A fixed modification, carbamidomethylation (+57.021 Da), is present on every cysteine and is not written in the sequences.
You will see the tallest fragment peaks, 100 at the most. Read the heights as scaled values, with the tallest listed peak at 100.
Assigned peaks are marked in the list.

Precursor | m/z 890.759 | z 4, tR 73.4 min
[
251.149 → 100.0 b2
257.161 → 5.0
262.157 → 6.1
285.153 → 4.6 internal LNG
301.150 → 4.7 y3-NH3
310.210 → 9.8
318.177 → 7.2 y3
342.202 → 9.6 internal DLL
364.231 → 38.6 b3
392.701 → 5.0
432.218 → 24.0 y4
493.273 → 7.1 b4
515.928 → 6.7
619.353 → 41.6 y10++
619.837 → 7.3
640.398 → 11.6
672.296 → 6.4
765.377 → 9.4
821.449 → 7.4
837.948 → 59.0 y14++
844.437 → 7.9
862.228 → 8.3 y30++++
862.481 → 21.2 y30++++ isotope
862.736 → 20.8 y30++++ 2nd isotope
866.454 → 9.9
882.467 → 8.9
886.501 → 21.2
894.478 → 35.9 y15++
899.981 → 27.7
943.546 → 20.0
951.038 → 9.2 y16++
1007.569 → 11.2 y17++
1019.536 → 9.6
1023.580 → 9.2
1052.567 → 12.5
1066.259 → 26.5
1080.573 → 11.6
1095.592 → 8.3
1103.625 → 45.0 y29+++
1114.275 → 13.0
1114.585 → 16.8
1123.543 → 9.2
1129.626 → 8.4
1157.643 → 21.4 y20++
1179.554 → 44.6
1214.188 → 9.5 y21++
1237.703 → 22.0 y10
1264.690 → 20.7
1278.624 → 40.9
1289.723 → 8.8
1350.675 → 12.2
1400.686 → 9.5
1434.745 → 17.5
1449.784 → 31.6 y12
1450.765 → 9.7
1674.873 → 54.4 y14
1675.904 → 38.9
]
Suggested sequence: LHLEGNKLQVLGKDLLLPQPDLRYLFLNGNK isolated at M+1 [55%]; LHLEGN[+0.9840]KLQVLGKDLLLPQPDLRYLFLNGNK [20%]; LHLEGNKLQ[+0.9840]VLGKDLLLPQPDLRYLFLNGNK [10%]
From protein: Leucine-rich alpha-2-glycoprotein (LRG1, P02750); Taxon: Homo sapiens; Neutral mass: 3559.007 Da (M+1 peak)

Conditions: The sample derives from Homo sapiens. Conditions of this sample: material: urine; method: MStern blot, Q Exactive, 75 min gradient, DDA. The peptides come from proteins digested with trypsin. Fragmented by HCD.